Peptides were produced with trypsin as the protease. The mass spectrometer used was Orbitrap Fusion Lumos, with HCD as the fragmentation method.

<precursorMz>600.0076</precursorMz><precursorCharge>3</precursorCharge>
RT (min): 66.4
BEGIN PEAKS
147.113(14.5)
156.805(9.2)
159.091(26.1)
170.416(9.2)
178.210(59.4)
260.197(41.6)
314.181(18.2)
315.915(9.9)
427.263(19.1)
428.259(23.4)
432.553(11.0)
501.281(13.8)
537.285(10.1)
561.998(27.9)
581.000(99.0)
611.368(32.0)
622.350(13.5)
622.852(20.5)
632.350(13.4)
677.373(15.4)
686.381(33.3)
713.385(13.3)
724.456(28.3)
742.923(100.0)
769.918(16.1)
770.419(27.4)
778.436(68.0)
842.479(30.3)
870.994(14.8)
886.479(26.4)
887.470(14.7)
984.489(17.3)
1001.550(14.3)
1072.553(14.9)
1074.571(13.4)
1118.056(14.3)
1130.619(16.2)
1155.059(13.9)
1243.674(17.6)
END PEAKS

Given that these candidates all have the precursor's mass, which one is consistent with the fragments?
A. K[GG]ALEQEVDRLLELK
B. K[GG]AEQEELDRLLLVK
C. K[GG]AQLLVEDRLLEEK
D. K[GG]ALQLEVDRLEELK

D, peptide K[GG]ALQLEVDRLEELK.

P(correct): 0.99
Explained peaks: y1 (147.113), y2 (260.197), b2 (314.181), b3 (427.263), y8^2+ (501.281), y10^2+ (622.350), y10^2+ iso1 (622.852), b10-NH3^2+ (632.350), y11-H2O^2+ (677.373), y11^2+ (686.381), y12^2+ (742.923), b12^2+ (769.918), b12^2+ iso1 (770.419), y13^2+ (778.436), y8 (1001.550), y9 (1130.619), y10 (1243.674)